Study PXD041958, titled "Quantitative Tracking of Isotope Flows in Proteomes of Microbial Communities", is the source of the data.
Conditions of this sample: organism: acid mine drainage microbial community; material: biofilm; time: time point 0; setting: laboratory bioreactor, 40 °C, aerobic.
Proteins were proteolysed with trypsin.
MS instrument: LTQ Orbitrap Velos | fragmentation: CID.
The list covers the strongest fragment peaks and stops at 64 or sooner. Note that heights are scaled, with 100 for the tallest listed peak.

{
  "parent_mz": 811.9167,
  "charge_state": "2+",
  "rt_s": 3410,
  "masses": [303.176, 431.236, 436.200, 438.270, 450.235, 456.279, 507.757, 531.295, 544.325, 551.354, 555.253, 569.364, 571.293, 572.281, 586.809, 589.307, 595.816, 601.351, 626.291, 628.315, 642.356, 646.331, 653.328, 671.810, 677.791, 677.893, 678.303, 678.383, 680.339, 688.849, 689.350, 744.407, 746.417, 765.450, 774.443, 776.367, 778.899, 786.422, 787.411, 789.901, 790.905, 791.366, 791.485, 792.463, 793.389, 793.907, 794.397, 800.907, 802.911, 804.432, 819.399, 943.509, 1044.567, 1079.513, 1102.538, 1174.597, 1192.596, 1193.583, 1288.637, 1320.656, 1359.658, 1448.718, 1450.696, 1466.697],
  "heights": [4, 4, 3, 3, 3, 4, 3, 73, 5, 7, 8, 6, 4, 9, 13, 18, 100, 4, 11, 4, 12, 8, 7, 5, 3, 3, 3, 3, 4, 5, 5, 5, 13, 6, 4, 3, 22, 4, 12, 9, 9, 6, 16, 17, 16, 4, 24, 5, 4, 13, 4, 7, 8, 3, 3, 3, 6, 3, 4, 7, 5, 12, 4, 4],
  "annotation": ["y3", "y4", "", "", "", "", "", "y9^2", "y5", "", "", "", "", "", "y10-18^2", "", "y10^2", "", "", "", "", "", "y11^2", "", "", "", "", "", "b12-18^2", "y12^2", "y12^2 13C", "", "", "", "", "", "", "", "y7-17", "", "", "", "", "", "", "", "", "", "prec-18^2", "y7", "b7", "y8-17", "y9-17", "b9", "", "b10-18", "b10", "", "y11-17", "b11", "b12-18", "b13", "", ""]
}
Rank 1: VFADETRPYLQGAR
Confidence in the match: 99%
Chemical formula: C72H111N21O22; Precursor error: -1.5 ppm; Measured neutral mass: 1621.819 Da